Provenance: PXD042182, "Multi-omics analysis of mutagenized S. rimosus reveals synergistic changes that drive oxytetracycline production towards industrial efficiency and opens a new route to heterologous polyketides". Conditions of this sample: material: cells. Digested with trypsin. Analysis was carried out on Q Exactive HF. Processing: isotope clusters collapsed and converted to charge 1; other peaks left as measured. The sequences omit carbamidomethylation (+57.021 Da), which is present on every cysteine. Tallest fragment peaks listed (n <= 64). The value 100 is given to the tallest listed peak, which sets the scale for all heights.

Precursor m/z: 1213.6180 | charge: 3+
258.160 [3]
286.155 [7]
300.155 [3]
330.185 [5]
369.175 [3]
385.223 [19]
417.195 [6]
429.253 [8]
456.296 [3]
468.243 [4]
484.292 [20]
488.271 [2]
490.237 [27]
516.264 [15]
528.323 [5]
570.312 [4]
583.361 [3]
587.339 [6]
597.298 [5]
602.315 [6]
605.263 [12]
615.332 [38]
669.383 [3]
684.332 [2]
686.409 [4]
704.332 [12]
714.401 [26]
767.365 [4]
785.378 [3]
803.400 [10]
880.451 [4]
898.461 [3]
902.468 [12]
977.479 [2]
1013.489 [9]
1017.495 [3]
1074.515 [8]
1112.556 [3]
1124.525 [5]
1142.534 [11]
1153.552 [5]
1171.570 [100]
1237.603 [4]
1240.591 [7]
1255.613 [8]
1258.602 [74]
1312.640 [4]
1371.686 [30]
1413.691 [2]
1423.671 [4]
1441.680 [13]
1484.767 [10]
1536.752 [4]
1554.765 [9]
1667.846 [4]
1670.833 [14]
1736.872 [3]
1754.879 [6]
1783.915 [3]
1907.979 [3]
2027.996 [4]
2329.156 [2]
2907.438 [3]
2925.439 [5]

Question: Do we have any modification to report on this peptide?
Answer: No, none to report.

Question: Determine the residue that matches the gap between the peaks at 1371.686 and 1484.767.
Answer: The gap is 113.081, which matches leucine or isoleucine (L/I), residue mass 113.084.

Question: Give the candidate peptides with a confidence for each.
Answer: VVWVMVPAGAATQSTIDELGELLSPGDVVVDGGNSR (almost certain)

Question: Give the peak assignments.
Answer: 490.24 (y5) | 605.26 (y6) | 704.33 (y7) | 803.40 (y8) | 902.47 (y9) | 1017.50 (y10) | 1074.52 (y11) | 1171.57 (y12) | 1258.60 (y13) | 1371.69 (y14) | 1484.77 (y15) | 1670.83 (y17) | 1783.92 (y18) | 2028.00 (y20) | 2329.16 (y23) | 2925.44 (y30) | 385.22 (b3) | 484.29 (b4) | 615.33 (b5) | 714.40 (b6) | 1153.55 (y12-H2O) | 1240.59 (y13-H2O) | 1112.56 (y22-H2O^2+) | 2907.44 (y30-H2O) | 456.30 (a4) | 587.34 (a5) | 686.41 (a6) | 258.16 (int(VW-CO)) | 286.16 (int(VW)) | 300.16 (int(ELG)) | 330.19 (int(VMV)) | 369.18 (int(PGDV)) | 417.20 (int(WVM)) | 468.24 (int(PGDVV)) | 516.26 (int(VWVM))